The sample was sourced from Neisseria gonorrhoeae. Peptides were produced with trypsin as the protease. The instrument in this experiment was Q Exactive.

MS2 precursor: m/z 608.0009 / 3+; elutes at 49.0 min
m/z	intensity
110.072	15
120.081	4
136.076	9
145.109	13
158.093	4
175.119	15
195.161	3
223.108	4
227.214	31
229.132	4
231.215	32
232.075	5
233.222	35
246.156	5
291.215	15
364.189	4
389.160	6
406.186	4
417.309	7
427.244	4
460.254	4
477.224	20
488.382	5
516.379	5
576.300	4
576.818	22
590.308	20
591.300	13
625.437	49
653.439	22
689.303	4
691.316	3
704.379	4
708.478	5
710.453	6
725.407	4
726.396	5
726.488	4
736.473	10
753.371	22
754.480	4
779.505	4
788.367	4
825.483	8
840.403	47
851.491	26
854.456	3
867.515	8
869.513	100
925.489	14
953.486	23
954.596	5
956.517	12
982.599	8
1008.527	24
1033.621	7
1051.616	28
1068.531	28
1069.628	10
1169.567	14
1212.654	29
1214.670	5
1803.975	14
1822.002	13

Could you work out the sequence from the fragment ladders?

Converting the precursor at m/z 608.0009 (3+) to neutral mass gives 1820.981 Da.

y ions, from the C-terminus, starting at water plus a proton (19.018):
y1 175.119: +156.101 = R
y2 246.156: +71.037 = A
y3 406.186: +160.030 = C(+57.02)
y4 477.224: +71.038 = A
y5 590.308: +113.084 = L/I
y6 753.371: +163.063 = Y
y7 840.403: +87.032 = S
y8 953.486: +113.083 = L/I
y9 1068.531: +115.045 = D
y10 1169.567: +101.036 = T
Step from the last y ion to MH+: 652.42 = a gap of unknown composition

b ions: N-terminus first, starting mass one proton (1.007):
b1 417.309: +416.302 = K(+144.10) with the terminal +144.10
b2 516.379: +99.070 = V
b3 653.439: +137.060 = H
b4 754.480: +101.041 = T
b5 869.513: +115.033 = D
b6 982.599: +113.086 = L/I
b7 1069.628: +87.029 = S

We match the spectrum to [iTRAQ4plex]-K[iTRAQ4plex]VHTDISYLAC[Carbamidomethyl]AR, calculated mass 1820.981 Da. Caveat: nothing in these steps tells L from I.

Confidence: firm
Interpreted peaks: [(175.119, "y1"), (246.156, "y2"), (406.186, "y3"), (477.224, "y4"), (590.308, "y5"), (753.371, "y6"), (840.403, "y7"), (953.486, "y8"), (1068.531, "y9"), (1169.567, "y10"), (417.309, "b1"), (516.379, "b2"), (653.439, "b3"), (754.480, "b4"), (869.513, "b5"), (982.599, "b6"), (1069.628, "b7"), (158.093, "y1-NH3"), (229.132, "y2-NH3"), (389.160, "y3-NH3"), (736.473, "b4-H2O"), (851.491, "b5-H2O"), (1051.616, "b7-H2O"), (1214.670, "b8-H2O"), (488.382, "a2"), (625.437, "a3"), (726.488, "a4"), (954.596, "a6"), (232.075, "internal-AC[Carbamidomethyl]"), (364.189, "internal-ISY"), (110.072, "imm H"), (136.076, "imm Y"), (145.109, "tag ion")]